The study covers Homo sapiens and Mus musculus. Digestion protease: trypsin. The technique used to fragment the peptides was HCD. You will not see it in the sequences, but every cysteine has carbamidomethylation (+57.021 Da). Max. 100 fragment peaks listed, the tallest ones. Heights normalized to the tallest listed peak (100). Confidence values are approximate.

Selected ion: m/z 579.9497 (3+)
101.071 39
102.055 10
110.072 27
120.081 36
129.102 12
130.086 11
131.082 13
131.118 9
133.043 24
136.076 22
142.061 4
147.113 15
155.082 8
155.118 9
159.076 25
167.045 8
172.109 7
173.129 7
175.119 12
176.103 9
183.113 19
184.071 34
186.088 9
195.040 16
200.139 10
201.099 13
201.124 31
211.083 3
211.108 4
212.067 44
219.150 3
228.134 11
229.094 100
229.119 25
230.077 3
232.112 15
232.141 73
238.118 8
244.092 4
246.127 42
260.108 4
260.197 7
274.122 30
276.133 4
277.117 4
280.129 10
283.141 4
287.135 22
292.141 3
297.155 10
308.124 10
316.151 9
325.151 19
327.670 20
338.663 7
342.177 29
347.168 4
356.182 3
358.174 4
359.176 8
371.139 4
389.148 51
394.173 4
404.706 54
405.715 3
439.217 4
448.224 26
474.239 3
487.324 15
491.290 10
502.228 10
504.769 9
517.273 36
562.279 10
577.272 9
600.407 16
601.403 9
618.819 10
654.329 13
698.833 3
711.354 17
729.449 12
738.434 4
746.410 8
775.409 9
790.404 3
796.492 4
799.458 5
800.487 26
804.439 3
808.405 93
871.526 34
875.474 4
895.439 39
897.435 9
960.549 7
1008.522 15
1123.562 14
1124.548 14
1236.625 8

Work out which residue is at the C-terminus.
R, that is, arginine.

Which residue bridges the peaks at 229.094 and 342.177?
Difference 113.083, in line with leucine or isoleucine (L/I) (residue mass 113.084).

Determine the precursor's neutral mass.
1736.827 Da; that is (m/z − 1.00728) times 3.

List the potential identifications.
#1 NNICLDLSPGHGLDGR, probability 0.99

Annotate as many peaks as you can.
110.072 Imm-H | 133.043 Imm-C(cam) | 155.082 internal PG | 173.129 internal LS-CO | 175.119 y1 | 183.113 internal LS-H2O | 200.139 internal NI-CO | 201.099 a2 | 201.124 internal LS | 211.083 b2-H2O | 212.067 b2-NH3 | 228.134 internal NI | 229.094 b2 | 229.119 internal LD | 232.141 y2 | 246.127 internal IC-CO | 274.122 internal IC | 292.141 internal PGH | 316.151 internal DLS | 325.151 b3-NH3 | 327.670 y6++ | 342.177 b3 | 347.168 y3 | 356.182 y7++ | 389.148 internal CLD | 404.706 y8++ | 439.217 y9-H2O++ | 448.224 y9++ | 504.769 y10++ | 517.273 y5 | 562.279 y11++ | 577.272 internal PGHGLD | 618.819 y12++ | 654.329 y6 | 698.833 y13++ | 711.354 y7 | 790.404 y8-H2O | 808.405 y8 | 895.439 y9 | 1008.522 y10 | 1123.562 y11 | 1236.625 y12
Likely co-fragmented peptide: TGQAAELGGLLK (2+), giving 147.113 y1 | 159.076 b2 | 260.197 y2 | 287.135 b3 | 358.174 b4 | 487.324 y5 | 600.407 y6 | 729.449 y7 | 800.487 y8 | 871.526 y9